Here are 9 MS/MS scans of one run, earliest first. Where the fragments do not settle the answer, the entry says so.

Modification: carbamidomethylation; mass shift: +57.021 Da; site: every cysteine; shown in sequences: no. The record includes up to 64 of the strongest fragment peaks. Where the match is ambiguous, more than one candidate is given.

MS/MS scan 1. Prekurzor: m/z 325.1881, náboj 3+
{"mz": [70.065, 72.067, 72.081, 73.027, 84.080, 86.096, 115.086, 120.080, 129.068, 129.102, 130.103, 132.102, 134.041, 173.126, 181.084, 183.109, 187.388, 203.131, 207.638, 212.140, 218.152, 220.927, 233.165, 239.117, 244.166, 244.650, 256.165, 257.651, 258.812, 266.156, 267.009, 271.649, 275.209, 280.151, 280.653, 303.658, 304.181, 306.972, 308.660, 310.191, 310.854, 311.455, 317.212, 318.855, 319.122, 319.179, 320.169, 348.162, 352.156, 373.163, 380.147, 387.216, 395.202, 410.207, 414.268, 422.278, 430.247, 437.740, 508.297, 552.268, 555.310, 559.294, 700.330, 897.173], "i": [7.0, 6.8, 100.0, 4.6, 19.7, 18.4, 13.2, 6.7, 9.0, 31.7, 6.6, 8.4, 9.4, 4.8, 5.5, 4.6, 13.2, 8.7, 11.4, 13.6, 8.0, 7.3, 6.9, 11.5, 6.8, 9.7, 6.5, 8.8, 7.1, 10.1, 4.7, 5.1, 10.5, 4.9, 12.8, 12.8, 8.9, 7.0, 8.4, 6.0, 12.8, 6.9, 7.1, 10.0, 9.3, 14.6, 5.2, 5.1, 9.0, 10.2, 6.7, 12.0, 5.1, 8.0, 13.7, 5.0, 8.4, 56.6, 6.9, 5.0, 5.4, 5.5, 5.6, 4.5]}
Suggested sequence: VTHVDFKK
Certainty: 0.95
Precursor mass error: +3.3 ppm
Source protein: 26S proteasome regulatory subunit 4-B-like protein (L484_015161, W9SS15)
Location: 420-427
Peak identities: 72.081 = V immonium, 84.080 = K-NH3 immonium, 120.080 = F immonium, 129.102 = y1-H2O, 130.103 = y1-H2O iso1, 173.126 = a2, 183.109 = b2-H2O, 203.131 = y3-NH3++, 275.209 = y2, 310.191 = a3, 319.179 = parent-H2O+++, 320.169 = b3-H2O, 352.156 = internal HVD, 387.216 = y6++, 422.278 = y3, 437.740 = y7++, 552.268 = b5

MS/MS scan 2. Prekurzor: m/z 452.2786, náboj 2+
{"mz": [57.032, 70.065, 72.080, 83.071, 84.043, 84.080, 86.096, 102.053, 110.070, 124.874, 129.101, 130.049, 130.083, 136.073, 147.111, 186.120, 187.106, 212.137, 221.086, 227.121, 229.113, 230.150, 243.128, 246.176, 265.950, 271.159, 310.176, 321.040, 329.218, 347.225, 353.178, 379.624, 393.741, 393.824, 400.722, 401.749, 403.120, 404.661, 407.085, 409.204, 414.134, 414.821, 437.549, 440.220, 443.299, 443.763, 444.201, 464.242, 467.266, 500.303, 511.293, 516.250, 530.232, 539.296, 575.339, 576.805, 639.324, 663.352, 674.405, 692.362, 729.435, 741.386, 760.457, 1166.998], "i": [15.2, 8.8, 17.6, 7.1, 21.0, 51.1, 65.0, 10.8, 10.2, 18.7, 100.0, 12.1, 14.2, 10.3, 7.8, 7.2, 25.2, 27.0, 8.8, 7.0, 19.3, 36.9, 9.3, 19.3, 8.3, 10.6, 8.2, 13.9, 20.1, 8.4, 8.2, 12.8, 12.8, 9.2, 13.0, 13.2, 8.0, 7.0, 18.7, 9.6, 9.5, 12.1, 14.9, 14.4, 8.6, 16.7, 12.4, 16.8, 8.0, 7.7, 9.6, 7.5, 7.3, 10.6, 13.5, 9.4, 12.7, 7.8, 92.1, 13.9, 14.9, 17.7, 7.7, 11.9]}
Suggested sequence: TKVDITVK
Certainty: 0.98
Precursor mass error: -1.1 ppm
Source protein: 20 kDa chaperonin, chloroplastic (L484_004086, W9R4V1)
Location: 113-120
Peak identities: 72.080 = V immonium, 84.080 = K-NH3 immonium, 86.096 = L/I immonium, 129.101 = y1-H2O, 147.111 = y1, 212.137 = b2-H2O, 230.150 = b2, 246.176 = y2, 329.218 = b3, 347.225 = y3, 401.749 = y7++, 443.763 = parent-NH3++, 575.339 = y5, 674.405 = y6

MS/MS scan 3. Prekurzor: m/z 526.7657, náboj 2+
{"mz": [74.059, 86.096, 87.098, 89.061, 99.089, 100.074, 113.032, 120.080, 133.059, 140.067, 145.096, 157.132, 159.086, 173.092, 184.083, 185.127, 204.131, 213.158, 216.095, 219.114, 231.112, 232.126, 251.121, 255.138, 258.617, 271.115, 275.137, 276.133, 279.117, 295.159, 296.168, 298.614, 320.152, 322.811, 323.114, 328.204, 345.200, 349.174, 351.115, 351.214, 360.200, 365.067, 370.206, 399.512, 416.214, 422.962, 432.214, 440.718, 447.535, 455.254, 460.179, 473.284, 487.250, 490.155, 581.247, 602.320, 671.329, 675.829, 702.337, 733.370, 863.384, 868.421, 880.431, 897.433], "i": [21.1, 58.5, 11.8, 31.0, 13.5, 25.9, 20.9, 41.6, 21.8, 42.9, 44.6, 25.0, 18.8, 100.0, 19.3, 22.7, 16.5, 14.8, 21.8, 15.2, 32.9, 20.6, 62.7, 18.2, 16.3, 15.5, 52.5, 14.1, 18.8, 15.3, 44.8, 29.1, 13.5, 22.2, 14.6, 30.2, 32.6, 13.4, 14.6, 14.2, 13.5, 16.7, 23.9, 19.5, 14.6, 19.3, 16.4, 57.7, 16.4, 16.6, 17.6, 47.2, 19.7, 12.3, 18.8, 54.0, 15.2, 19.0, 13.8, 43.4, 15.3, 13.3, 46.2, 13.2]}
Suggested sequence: TAFMEIQGR
Certainty: 0.99
Precursor mass error: +4.5 ppm
Source protein: Prefoldin subunit 1 (L484_003921, W9RLK5)
Location: 8-16
Peak identities: 74.059 = a1, 86.096 = L/I immonium, 87.098 = L/I immonium iso1, 120.080 = F immonium, 145.096 = a2, 173.092 = b2, 360.200 = y3, 432.214 = y7-NH3++, 440.718 = y7++, 473.284 = y4, 602.320 = y5, 733.370 = y6, 880.431 = y7

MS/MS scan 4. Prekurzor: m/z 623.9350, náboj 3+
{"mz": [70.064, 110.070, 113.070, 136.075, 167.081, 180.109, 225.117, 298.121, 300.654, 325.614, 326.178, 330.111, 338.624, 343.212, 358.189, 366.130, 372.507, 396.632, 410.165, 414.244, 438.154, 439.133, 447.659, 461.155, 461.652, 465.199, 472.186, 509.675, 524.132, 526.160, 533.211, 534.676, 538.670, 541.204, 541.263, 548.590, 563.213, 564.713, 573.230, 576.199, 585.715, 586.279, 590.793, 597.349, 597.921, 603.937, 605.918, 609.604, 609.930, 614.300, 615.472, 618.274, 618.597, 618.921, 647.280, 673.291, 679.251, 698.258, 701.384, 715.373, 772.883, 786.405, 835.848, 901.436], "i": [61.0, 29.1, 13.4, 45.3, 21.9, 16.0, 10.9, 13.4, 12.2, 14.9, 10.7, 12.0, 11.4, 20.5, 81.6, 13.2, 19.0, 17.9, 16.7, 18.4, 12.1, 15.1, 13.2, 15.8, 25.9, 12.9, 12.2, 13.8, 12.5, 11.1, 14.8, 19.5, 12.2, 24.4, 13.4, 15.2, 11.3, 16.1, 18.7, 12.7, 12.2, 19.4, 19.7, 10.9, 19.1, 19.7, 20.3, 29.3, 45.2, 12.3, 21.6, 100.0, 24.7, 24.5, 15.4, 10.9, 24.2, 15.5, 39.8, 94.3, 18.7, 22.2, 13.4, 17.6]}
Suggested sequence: ENPSMCSYDAPSINER
Certainty: 0.60
Peak identities: 70.064 = P immonium, 136.075 = Y immonium, 300.654 = y5-H2O++, 358.189 = y6++, 366.130 = internal SYD, 410.165 = b4-H2O, 526.160 = internal CSYD, 541.204 = b5-H2O, 541.263 = internal PSINE, 647.280 = y11-H2O++, 715.373 = y6, 786.405 = y7, 901.436 = y8

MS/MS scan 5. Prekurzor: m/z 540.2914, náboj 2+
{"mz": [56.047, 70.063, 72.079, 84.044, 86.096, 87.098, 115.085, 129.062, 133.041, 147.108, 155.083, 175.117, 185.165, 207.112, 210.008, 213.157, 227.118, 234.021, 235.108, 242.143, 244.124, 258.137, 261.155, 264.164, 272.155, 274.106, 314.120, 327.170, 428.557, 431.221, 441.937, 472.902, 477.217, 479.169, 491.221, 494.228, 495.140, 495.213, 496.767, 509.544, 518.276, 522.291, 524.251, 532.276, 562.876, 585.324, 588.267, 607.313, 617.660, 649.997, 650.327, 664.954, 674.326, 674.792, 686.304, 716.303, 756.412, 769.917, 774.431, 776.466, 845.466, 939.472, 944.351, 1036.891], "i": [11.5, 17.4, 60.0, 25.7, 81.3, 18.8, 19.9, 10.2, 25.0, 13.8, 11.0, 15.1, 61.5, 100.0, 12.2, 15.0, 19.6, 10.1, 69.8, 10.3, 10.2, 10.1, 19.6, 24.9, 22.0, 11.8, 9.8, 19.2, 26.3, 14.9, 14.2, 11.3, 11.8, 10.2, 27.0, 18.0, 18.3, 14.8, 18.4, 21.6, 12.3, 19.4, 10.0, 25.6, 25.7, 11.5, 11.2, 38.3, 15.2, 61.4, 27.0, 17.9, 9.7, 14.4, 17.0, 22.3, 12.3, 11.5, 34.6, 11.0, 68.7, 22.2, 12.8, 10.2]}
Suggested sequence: SFADSVVINK
Certainty: 0.90
Precursor mass error: +2.2 ppm
Source protein: glycerophosphodiester phosphodiesterase (L484_014011, W9S0F2)
Location: 558-567
Peak identities: 72.079 = V immonium, 86.096 = L/I immonium, 87.098 = L/I immonium iso1, 207.112 = a2, 235.108 = b2, 244.124 = y2-NH3, 261.155 = y2, 496.767 = y9++, 756.412 = y7-H2O, 774.431 = y7, 845.466 = y8

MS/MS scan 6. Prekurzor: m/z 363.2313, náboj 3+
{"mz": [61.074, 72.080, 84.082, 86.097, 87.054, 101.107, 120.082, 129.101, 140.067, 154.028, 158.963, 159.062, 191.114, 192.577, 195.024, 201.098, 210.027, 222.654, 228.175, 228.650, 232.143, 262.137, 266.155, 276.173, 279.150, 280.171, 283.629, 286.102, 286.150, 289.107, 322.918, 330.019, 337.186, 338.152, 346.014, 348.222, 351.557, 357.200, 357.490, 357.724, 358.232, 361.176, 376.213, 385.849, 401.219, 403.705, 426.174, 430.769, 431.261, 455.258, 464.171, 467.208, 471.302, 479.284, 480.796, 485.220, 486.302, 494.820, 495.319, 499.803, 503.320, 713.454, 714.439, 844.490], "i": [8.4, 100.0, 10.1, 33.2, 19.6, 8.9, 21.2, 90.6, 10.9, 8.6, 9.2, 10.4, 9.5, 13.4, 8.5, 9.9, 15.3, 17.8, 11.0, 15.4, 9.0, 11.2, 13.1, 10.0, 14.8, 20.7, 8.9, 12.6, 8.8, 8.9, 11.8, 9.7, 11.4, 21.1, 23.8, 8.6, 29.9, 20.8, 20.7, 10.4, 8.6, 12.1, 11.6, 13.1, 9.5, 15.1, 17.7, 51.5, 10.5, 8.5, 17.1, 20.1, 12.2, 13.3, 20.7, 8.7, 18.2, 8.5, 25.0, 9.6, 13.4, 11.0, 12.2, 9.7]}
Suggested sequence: VKFPIKLDK
Certainty: 0.90
Precursor mass error: -7.4 ppm
Source protein: Polyphenol oxidase (L484_012127, W9S222)
Location: 463-471
Peak identities: 72.080 = V immonium, 84.082 = K-NH3 immonium, 86.097 = L/I immonium, 101.107 = K immonium, 120.082 = F immonium, 262.137 = y2, 348.222 = y6-H2O++, 430.769 = y7++, 455.258 = b4-NH3, 471.302 = b8++, 486.302 = y8-NH3++, 494.820 = y8++, 503.320 = y4, 713.454 = y6

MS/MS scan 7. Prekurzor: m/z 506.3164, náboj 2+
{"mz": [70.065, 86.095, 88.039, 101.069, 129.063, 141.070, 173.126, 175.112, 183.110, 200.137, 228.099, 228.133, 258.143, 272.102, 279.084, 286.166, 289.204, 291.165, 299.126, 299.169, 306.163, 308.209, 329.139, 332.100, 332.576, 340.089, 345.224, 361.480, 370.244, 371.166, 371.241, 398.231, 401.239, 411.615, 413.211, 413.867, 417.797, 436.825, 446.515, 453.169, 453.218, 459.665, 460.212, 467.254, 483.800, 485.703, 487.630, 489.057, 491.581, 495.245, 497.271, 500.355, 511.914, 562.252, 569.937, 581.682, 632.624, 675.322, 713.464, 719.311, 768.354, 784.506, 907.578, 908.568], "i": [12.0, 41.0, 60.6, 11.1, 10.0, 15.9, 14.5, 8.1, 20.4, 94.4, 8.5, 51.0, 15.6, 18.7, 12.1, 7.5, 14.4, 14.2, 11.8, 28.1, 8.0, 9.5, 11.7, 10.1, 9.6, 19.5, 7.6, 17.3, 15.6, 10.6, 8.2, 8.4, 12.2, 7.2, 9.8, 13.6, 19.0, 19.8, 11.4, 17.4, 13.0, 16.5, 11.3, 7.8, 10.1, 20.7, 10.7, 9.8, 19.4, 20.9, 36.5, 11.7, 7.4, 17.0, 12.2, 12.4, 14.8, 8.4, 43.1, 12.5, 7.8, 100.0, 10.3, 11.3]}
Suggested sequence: NIANVVLLR
Certainty: 0.90
Precursor mass error: -5.3 ppm
Source protein: 2,3-bisphosphoglycerate-independent phosphoglycerate mutase 1 (L484_009684, W9S310)
Location: 229-237
Peak identities: 86.095 = L/I immonium, 200.137 = a2, 228.133 = b2, 299.169 = b3, 413.211 = b4, 500.355 = y4, 713.464 = y6, 784.506 = y7

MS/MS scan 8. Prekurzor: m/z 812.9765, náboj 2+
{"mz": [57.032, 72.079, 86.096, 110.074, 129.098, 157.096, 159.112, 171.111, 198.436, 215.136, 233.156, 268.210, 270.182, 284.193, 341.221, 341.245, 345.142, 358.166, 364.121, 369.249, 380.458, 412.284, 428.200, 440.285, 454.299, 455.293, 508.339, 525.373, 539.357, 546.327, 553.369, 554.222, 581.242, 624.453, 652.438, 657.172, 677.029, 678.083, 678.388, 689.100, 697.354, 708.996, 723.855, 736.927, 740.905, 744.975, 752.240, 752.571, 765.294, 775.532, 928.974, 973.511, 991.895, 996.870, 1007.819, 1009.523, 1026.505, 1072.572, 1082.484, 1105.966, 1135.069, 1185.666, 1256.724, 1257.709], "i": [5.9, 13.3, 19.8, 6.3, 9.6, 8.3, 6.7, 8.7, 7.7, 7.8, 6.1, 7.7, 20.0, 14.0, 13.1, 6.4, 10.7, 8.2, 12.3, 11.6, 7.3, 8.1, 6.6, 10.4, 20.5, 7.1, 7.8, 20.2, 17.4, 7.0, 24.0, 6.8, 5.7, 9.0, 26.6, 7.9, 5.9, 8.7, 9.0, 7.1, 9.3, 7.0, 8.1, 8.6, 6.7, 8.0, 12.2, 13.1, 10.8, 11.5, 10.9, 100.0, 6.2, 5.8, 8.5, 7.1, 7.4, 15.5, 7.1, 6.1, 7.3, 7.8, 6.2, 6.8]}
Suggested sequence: VGLVALVPCAVGGTAIK
Certainty: 0.90
Precursor mass error: +0.2 ppm
Source protein: Sialate O-acetylesterase domain-containing protein (L484_027473, W9S657)
Location: 96-112
Peak identities: 72.079 = V immonium, 86.096 = L/I immonium, 157.096 = b2, 270.182 = b3, 369.249 = b4, 440.285 = b5, 525.373 = a6, 546.327 = y6, 553.369 = b6, 652.438 = b7, 678.388 = y14++, 973.511 = y10, 1072.572 = y11, 1185.666 = y12

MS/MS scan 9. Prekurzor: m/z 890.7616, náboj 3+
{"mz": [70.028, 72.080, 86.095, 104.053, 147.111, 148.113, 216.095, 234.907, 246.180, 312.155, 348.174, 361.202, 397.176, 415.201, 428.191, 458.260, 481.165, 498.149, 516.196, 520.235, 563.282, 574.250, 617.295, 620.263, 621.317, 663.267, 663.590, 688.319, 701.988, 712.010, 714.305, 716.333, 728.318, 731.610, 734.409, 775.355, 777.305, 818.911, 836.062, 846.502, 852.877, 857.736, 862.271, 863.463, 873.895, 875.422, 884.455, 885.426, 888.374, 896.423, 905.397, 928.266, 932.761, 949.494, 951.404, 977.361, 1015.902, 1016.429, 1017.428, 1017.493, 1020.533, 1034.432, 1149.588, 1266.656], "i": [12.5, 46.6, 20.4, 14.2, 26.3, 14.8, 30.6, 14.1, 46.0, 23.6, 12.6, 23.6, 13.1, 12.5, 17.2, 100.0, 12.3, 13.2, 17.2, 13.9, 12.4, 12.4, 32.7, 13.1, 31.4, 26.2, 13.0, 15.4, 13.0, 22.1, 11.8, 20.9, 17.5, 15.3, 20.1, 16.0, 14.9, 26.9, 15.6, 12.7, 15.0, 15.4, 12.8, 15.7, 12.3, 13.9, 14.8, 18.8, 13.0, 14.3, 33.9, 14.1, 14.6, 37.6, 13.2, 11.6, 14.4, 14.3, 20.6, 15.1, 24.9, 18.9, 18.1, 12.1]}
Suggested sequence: GDQTNFEIEPSFGVEASKLYPDVK
Certainty: 0.90
Precursor mass error: -8.6 ppm
Source protein: NmrA-like domain-containing protein (L484_018564, W9QRT5)
Location: 375-398
Peak identities: 72.080 = V immonium, 86.095 = L/I immonium, 147.111 = y1, 246.180 = y2, 361.202 = y3, 458.260 = y4, 516.196 = b5, 621.317 = y5, 663.267 = b6, 734.409 = y6, 818.911 = y15++, 888.374 = b8-NH3, 905.397 = b8, 1016.429 = b9-H2O, 1017.428 = b9-NH3, 1034.432 = b9, 1149.588 = y10

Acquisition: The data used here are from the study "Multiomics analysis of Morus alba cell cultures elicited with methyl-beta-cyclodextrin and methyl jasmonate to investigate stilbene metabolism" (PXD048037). Sample source (organism): Morus alba. Sample conditions: material: suspension culture cells; extract: total protein, phenol extraction, tryptic digest. Digestion protease: trypsin. These are CID spectra acquired on 6550 iFunnel Q-TOF LC/MS.